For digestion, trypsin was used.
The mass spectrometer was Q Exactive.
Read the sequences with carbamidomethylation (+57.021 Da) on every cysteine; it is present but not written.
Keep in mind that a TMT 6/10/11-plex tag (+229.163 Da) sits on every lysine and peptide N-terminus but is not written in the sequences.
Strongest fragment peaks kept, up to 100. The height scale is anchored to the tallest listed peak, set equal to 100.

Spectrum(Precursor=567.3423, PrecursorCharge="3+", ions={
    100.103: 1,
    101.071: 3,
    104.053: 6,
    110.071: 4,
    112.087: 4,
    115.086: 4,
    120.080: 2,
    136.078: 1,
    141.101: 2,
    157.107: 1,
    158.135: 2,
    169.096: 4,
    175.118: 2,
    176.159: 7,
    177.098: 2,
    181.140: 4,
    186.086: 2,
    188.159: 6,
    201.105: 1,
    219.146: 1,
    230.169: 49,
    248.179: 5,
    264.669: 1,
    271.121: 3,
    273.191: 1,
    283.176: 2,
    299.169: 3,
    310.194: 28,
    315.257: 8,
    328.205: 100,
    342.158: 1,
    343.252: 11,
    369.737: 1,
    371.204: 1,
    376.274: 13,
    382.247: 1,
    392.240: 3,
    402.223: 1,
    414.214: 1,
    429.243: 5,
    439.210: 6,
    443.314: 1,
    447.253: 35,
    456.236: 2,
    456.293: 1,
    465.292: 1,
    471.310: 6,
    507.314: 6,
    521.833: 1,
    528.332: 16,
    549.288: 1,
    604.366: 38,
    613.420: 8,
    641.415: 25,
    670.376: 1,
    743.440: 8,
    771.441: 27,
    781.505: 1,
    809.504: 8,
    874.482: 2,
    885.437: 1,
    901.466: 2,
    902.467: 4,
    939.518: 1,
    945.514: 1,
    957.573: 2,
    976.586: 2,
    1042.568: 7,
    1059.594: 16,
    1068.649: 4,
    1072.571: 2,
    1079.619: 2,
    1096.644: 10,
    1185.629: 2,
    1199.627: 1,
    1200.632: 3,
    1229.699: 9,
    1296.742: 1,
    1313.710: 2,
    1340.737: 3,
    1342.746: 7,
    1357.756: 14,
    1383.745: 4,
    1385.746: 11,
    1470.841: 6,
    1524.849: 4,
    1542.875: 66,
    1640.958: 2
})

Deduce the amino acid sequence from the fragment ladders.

Precursor (3+) at m/z 567.3423: neutral mass 1699.005 Da.

Reading the y ions from the C-terminus, with water plus a proton (19.018) as the start:
y1 376.274: +357.256 = K(+229.16)
y2 507.314: +131.040 = M
y3 604.366: +97.052 = P
y? 1059.594: +455.228 = a gap, left open
y? 1229.699: +170.105 = maybe A + V, or G + L/I; order not shown
y? 1357.756: +128.057 = Q
MH+ exceeds the last y ion by 342.26, corresponding to L/I with the terminal +229.16

b series | from N-terminus | start H+ (1.007):
b1 343.252: +342.245 = L/I with the terminal +229.16
b2 471.310: +128.058 = Q
b3 528.332: +57.022 = G
b4 641.415: +113.083 = L/I
b6 809.504: +168.089 = maybe A + P; order not shown
b8 1096.644: +287.140 = maybe M + R, or T + W; order not shown
Between the last b ion and the whole peptide (MH+ - H2O): 585.36 = a gap, left open

These singly charged ions give only part of the sequence: LQGL<gap 168.089><gap 287.140>PMK. Leu and Ile weigh the same, so both are written L.

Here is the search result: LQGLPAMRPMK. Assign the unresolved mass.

The gap of 168.089 is PA, calculated 168.090.
The gap of 287.140 is MR, calculated 287.142.
The peptide's calculated mass is 1699.004 Da.

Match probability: 0.99
Fragment matches:
101.071: Q immonium
104.053: M immonium
112.087: R-NH3 immonium
230.169: cleaved tag
299.169: internal QGL
315.257: a(1)
343.252: b(1)
376.274: y(1)
443.314: a(2)
456.236: internal PAMR
471.310: b(2)
507.314: y(2)
528.332: b(3)
604.366: y(3)
613.420: a(4)
641.415: b(4)
743.440: y(4)-NH3
781.505: a(6)
809.504: b(6)
874.482: y(5)-NH3
945.514: y(6)-NH3
1042.568: y(7)-NH3
1059.594: y(7)
1068.649: a(8)
1079.619: b(8)-NH3
1096.644: b(8)
1229.699: y(9)
1340.737: y(10)-NH3
1357.756: y(10)